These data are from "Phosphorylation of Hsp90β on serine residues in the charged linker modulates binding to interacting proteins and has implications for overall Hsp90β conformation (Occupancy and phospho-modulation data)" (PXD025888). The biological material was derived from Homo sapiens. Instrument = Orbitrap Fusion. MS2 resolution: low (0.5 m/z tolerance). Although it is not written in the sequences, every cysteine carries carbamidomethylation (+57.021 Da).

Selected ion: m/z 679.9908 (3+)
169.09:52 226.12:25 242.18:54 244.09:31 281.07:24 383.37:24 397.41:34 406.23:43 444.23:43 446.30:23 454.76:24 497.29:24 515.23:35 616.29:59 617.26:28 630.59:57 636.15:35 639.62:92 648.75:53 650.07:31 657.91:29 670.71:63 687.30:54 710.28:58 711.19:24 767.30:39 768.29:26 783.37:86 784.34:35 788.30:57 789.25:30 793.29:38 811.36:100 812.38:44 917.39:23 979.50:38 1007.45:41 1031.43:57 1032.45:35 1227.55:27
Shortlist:
1. MR[Label:13C(6)15N(4)]PNSNTPVNETATASDSK[Label:13C(6)15N(2)] (prob. 0.99)
Mods: a heavy SILAC label on R2 and a heavy SILAC label on K19
Formula: C68[13C]12H134N20[15N]6O33S
Monoisotopic mass: 2036.9552 Da
Intensity explained: 54%
Protein match: Zinc finger protein 609 (ZNF609, O15014)
Location: 375-393
Organism: Homo sapiens
Precursor neutral mass: 2036.951 Da
Assigned peaks:
242.18  y2
444.23  y4
515.23  y5
616.29  y6
687.30  y7
788.30  y8
917.39  y9
1031.43  y10
1227.55  y12
710.28  b6
811.36  b7
406.23  b7²⁺
454.76  b8²⁺
1007.45  b9
497.29  y5-H2O
281.07  b2-NH3
793.29  b7-H2O
617.26  y6 13C
711.19  b6 13C
789.25  y8 13C
812.38  b7 13C
1032.45  y10 13C